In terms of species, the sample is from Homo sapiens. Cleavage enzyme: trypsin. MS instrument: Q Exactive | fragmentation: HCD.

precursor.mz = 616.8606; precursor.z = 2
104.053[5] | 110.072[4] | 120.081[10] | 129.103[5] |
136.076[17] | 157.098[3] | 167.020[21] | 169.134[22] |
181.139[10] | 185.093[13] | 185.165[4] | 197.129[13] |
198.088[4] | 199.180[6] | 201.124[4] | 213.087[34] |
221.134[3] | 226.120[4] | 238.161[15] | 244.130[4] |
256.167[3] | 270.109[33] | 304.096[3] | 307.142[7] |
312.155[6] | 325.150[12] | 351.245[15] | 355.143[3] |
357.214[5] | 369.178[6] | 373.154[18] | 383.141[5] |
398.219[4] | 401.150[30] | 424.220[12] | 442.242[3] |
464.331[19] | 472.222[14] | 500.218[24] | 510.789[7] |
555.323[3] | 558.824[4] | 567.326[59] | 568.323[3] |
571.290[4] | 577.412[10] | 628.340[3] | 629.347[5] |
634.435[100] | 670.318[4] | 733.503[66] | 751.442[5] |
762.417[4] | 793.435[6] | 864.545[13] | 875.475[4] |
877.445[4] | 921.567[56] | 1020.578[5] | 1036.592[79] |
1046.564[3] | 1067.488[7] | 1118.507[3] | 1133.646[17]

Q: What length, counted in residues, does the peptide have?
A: 12 residues long.

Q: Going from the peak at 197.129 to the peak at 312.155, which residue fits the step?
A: Difference 115.026, in line with aspartate (D) (residue mass 115.027).

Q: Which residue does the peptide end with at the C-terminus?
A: Residue: arginine (R).

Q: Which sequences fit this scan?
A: VPDGMVGLIIGR[Label:13C(6)]
Confidence: 0.99

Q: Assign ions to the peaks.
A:
| m/z | ion |
|---|---|
| 104.053 | immonium M |
| 129.103 | internal VG-CO |
| 157.098 | internal VG |
| 169.134 | a2 |
| 181.139 | y1 |
| 185.093 | internal PD-CO |
| 197.129 | b2 |
| 213.087 | internal PD |
| 221.134 | y2-NH3 |
| 238.161 | y2 |
| 270.109 | internal PDG |
| 304.096 | internal DGM |
| 312.155 | b3 |
| 351.245 | y3 |
| 369.178 | b4 |
| 401.150 | internal PDGM |
| 464.331 | y4 |
| 472.222 | a5 |
| 500.218 | b5 |
| 567.326 | y11²⁺ |
| 577.412 | y5 |
| 634.435 | y6 |
| 733.503 | y7 |
| 864.545 | y8 |
| 921.567 | y9 |
| 1036.592 | y10 |
| 1133.646 | y11 |

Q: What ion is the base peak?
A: Identity of m/z 634.435: y6 - the last 6 residues (GLIIGR), charge 1+.